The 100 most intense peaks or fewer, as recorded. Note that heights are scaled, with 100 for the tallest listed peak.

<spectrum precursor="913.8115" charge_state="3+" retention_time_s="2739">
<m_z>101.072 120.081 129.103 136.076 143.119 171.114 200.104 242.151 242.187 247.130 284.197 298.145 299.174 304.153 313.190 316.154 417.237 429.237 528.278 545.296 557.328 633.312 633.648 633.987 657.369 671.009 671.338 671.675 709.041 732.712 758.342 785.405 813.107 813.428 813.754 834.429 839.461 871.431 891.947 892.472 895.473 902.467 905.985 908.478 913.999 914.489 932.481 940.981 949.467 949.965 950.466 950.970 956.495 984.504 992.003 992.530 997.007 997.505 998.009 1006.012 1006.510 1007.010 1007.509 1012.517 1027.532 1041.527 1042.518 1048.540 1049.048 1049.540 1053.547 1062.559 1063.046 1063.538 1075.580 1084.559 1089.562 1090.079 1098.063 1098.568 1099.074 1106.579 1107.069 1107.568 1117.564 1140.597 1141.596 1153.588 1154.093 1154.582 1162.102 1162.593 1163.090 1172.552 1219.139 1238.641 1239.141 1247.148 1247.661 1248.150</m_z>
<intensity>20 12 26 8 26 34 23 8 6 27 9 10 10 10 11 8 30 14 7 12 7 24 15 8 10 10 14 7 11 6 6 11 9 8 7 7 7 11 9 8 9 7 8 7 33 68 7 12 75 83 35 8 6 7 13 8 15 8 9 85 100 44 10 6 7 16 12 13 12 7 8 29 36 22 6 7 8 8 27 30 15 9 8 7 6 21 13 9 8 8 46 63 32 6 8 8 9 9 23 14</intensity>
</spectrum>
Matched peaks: 247.13: y2; 304.15: y3; 417.24: y4; 545.30: y5; 316.15: b3; 429.24: b4; 557.33: b5; 839.46: b8; 1041.53: b10; 1140.60: b11; 834.43: b16 2+; 891.95: b17 2+; 949.47: b18 2+; 1006.01: b19 2+; 1062.56: b20 2+; 1098.06: b21 2+; 1162.10: b22 2+; 1247.15: b24 2+; 528.28: y5-NH3; 298.15: b3-H2O; 908.48: b9-H2O; 997.01: b19-H2O 2+; 1053.55: b20-H2O 2+; 1089.56: b21-NH3 2+; 1153.59: b22-NH3 2+; 1238.64: b24-NH3 2+; 143.12: internal LG-CO; 171.11: internal LG; 200.10: internal AQ; 242.15: internal QL; 242.19: internal LK; 284.20: internal LGL; 299.17: internal QLG; 313.19: internal LAQ; 101.07: Q immonium; 949.97: b18 2+ iso1; 950.47: b18 2+ iso2; 950.97: b18 2+ iso3; 997.51: b19-H2O 2+ iso1; 998.01: b19-H2O 2+ iso2; 1006.51: b19 2+ iso1; 1007.01: b19 2+ iso2; 1007.51: b19 2+ iso3; 1098.57: b21 2+ iso1; 1099.07: b21 2+ iso2; 1141.60: b11 iso1; 1154.09: b22-NH3 2+ iso1; 1239.14: b24-NH3 2+ iso1
Putative IDs:
  VSELKGPQSDVKQGDVDDLLAQLGLD - firm, 99%
PTMs: none
Chemical formula: C117H195N31O44
Theoretical neutral mass: 2738.3974 Da
Matched intensity: 59%
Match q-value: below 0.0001
From protein: Uncharacterized protein (C3Y92_10690, A0A4P6HKB6)
Residues: 222-247
Stretches of unproven order: V1-E3, G6-Q8, S9-D10, K12-V16, L25-D26

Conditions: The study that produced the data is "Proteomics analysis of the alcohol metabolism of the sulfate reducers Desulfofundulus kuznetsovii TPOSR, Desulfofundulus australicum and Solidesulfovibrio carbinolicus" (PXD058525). Recorded for this sample: material: cells; genotype: wild type; treatment: electron donor: methanol; dose: 20 mM; medium: sulfate basal medium with cobalt and vitamin B12; time: mid-exponential phase. The proteins underwent trypsin digestion. Acquisition: HCD on Orbitrap Exploris 480.